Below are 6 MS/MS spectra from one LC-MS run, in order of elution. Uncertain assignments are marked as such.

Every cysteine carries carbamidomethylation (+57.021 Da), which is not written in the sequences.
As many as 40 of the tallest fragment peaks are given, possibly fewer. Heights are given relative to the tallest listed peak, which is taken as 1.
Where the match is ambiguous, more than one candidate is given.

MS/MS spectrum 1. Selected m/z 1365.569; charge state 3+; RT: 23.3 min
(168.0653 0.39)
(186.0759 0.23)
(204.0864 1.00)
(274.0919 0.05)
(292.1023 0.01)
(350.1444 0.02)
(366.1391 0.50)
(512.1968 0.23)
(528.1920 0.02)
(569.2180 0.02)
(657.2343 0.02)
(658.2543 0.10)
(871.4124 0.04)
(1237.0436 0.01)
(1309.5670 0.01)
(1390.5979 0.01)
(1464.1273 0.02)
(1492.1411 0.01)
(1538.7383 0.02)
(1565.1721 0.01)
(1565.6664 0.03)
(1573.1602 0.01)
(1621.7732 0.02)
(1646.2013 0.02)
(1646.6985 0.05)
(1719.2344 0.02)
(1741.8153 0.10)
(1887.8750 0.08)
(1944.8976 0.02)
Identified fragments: no ion series assigned
Peptide matches: none found

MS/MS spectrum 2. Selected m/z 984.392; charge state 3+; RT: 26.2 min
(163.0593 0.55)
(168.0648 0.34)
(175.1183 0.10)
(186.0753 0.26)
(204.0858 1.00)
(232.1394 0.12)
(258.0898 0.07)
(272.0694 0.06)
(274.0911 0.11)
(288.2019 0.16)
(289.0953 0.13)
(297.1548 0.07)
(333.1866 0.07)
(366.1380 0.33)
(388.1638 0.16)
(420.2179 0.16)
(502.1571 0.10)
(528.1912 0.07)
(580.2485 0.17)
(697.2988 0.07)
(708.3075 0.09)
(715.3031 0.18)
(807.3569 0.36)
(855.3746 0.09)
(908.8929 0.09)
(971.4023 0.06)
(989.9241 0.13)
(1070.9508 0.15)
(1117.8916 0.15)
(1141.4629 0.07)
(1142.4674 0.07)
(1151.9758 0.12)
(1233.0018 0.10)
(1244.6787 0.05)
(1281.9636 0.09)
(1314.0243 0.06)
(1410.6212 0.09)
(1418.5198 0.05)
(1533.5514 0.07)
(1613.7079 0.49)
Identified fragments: no ion series assigned
Peptide matches: no peptide assigned

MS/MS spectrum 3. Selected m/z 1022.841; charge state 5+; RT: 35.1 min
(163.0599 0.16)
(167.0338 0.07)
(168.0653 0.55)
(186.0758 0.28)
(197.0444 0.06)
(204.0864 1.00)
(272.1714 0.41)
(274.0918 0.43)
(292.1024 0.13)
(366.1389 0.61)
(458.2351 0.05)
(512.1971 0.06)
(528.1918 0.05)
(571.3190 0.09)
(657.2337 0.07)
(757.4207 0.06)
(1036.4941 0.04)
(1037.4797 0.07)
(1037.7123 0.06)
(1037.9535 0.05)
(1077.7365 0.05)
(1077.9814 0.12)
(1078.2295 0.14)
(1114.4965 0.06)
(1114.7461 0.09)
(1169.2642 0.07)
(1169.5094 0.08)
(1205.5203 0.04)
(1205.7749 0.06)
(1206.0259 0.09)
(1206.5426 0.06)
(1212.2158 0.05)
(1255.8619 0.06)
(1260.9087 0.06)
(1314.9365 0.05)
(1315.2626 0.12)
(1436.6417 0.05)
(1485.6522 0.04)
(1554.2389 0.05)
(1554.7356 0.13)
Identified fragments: no ion series assigned
Peptide matches: no reliable match

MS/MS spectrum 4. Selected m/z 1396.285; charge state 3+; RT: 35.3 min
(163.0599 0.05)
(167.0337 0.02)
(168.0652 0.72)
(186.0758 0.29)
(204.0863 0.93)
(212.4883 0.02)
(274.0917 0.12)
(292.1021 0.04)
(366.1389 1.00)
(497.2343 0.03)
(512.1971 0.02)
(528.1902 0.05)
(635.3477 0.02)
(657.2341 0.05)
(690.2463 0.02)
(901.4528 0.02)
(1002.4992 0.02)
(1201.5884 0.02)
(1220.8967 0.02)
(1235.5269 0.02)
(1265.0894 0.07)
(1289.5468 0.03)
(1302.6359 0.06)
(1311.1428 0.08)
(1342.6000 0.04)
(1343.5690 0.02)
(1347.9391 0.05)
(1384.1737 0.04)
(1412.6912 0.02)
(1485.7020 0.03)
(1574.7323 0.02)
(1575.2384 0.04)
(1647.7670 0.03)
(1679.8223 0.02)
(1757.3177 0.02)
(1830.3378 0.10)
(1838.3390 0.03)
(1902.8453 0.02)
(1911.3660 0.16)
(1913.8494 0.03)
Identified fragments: no ion series assigned
Peptide matches: no peptide assigned

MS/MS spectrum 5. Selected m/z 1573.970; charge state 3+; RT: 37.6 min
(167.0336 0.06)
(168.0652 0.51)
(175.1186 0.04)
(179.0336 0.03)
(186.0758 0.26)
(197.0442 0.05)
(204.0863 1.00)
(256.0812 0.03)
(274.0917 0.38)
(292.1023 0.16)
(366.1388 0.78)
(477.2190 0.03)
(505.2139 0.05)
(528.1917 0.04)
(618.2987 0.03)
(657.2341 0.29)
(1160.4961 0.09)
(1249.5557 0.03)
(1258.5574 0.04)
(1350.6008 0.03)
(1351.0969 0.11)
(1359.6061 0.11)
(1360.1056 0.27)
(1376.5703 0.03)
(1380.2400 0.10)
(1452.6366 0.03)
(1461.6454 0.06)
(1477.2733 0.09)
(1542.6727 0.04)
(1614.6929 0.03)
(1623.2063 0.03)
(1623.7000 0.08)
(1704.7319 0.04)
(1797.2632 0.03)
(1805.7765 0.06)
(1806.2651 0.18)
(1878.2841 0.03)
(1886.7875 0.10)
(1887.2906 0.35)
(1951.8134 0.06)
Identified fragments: no ion series assigned
Peptide matches: no confident match

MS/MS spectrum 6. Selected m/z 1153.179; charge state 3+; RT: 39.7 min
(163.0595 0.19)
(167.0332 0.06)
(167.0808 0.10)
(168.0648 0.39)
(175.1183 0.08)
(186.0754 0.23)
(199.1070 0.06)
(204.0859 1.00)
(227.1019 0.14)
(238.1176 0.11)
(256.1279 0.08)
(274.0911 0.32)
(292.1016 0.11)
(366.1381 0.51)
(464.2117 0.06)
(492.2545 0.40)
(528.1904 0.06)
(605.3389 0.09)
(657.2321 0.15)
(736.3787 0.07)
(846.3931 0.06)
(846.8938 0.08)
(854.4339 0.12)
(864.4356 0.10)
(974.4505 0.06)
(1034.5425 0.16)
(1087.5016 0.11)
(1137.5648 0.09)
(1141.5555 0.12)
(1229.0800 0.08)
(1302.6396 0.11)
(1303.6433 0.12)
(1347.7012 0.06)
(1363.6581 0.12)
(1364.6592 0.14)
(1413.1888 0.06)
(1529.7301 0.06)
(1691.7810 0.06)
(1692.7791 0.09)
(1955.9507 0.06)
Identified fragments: no ion series assigned
Peptide matches: no reliable match

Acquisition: Tissue samples come in paired C and N pieces from nine donors (G2–G10), possibly cancer and adjacent normal tissue. Plasma and RB samples were processed in triplicate with additional pretreatment variants (SMSC, RPR). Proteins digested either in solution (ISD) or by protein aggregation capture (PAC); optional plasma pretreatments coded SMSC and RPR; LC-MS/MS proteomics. enzyme=trypsin. Fragmented by HCD.